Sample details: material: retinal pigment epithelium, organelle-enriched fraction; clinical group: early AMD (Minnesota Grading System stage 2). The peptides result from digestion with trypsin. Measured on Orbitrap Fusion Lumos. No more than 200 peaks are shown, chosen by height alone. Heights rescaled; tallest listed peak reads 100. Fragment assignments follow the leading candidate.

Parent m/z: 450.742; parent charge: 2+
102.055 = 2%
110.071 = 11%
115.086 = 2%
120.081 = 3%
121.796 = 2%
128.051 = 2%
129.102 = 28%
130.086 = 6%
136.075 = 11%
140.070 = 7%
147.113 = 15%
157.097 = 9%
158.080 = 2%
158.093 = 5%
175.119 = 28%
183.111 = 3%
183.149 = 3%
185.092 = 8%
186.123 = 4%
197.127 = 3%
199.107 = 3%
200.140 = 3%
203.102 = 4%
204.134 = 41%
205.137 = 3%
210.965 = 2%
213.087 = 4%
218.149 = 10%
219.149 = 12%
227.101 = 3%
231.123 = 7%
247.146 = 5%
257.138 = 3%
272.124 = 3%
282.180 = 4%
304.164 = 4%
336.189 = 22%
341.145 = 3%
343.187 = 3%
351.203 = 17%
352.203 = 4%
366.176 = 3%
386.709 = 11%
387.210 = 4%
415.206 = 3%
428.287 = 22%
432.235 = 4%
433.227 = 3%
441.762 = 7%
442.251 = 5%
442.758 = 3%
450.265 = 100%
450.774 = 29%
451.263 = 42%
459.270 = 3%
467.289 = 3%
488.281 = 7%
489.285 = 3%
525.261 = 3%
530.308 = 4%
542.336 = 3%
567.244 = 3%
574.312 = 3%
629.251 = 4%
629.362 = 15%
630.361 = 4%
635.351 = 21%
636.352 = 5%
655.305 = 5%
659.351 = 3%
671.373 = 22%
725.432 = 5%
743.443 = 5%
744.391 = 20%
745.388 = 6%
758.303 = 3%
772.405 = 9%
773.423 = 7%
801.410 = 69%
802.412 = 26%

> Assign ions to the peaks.
y8 (801.410); a2 (129.102); y8 M+1 (802.412); y4 (428.287); y7 (744.391); y1 (147.113); y6 (629.362); y2 (218.149); b2 (157.097); y1-NH3 (130.086); y7 M+1 (745.388); int. PIA (282.180); y6 M+1 (630.361); b3 (272.124); y5 (542.336); b4-H2O (341.145); y2-H2O (200.140)

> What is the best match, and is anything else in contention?
VGDSNPIAK - very high, 99%

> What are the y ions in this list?
y1, y2, y4, y5, y6, y7 and y8.

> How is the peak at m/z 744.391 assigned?
m/z 744.391 is due to y7, that is, the last 7 residues (DSNPIAK), charge 1+.

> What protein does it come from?
Claudin-19 (CLDN19, Q8N6F1), residues 107 to 115.